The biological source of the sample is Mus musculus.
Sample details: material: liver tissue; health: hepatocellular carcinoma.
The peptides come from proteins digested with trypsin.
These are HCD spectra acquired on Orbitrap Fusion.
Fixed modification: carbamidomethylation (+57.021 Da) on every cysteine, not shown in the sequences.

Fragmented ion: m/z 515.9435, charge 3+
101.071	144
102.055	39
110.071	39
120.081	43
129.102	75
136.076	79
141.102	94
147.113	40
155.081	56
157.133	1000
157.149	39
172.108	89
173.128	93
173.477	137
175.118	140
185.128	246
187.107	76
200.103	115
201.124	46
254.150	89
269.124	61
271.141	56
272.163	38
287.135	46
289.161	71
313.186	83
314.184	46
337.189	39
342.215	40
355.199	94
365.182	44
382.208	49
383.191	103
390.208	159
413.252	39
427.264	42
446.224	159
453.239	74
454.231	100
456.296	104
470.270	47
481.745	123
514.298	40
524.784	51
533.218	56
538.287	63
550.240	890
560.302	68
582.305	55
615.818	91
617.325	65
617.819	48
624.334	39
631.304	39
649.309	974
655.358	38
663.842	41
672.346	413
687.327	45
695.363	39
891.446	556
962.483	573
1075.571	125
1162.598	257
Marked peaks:
* 175.12 = y1
* 289.16 = y2
* 390.21 = y3
* 550.24 = y4
* 649.31 = y5
* 891.45 = y6
* 446.22 = y6^2+
* 962.48 = y7
* 481.75 = y7^2+
* 1075.57 = y8
* 538.29 = y8^2+
* 1162.60 = y9
* 617.33 = y10^2+
* 185.13 = b2
* 313.19 = b3
* 533.22 = y4-NH3
* 672.35 = y11-H2O^2+
* 454.23 = b5-NH3
* 157.13 = a2
* 172.11 = internal-QA-CO
* 173.13 = internal-SL-CO
* 200.10 = internal-QA
* 201.12 = internal-SL
* 254.15 = internal-ASL-H2O
* 269.12 = internal-QAS-H2O
* 272.16 = internal-ASL
* 287.14 = internal-QAS
* 314.18 = internal-AK[GG]
* 342.22 = internal-K[GG]V
* 413.25 = internal-AK[GG]V
* 427.26 = internal-LAK[GG]
* 514.30 = internal-SLAK[GG]
* 101.07 = imm. Q
Proposed peptide: AIQASLAK[GG]VCTNR (very strong, 99%)
Theoretical neutral mass: 1544.8093 Da
Precursor mass error: -0.4 ppm
From protein: ATP-binding cassette sub-family B member 6 (Abcb6, Q9DC29)
Order not fixed by the main ion series: A1-I2